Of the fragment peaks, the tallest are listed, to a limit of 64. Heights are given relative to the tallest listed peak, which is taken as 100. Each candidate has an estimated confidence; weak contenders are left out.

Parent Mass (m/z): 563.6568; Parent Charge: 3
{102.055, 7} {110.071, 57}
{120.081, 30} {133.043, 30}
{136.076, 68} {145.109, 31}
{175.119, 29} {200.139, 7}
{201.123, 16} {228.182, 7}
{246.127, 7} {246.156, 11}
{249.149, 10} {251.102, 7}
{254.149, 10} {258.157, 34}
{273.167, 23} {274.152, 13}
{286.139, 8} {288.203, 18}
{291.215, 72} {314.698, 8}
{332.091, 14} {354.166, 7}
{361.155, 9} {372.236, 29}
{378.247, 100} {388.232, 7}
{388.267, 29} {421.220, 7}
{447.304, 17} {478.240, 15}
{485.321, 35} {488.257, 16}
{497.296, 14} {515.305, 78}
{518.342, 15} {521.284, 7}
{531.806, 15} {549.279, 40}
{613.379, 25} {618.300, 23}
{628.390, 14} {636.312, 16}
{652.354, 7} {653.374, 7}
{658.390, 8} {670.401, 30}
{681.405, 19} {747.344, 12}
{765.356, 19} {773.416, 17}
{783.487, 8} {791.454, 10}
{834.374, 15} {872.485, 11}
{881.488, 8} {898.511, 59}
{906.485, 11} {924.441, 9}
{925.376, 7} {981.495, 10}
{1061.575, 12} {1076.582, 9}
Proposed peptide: [+144.1021]-QVLQGLDYLHSK[+144.1021] (confident, 99%)
PTMs: an iTRAQ 4-plex tag on the N-terminus and an iTRAQ 4-plex tag on K12
Theoretical neutral mass: 1687.9501 Da
Matched intensity: 57%
Bond coverage: 11 of 11
Protein: SRSF protein kinase 2 (Srpk2, O54781)
Neutral mass: 1687.949 Da
Order not shown by the fragments: none
What each peak is: 378.247 y2; 515.305 y3; 291.215 y1; 136.076 Y immonium; 898.511 b7; 110.071 H immonium; 485.321 b3; 258.157 y3^2+; 145.109 tag ion; 670.401 b5; 372.236 b2; 613.379 b4; 273.167 b1; 628.390 y4; 497.296 y3-H2O; 1061.575 b8; 906.485 y6; 791.454 y5; 249.149 y3-H2O^2+; 1076.582 y8; 286.139 internal GLD; 881.488 b7-NH3; 783.487 b6; 314.698 y4^2+; 653.374 b5-NH3

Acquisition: The sample was sourced from Mus musculus. Conditions of this sample: material: sperm; itraq mix: Cmtm4 knockout and wild type. Protease for the digest: trypsin. Which instrument? Q Exactive.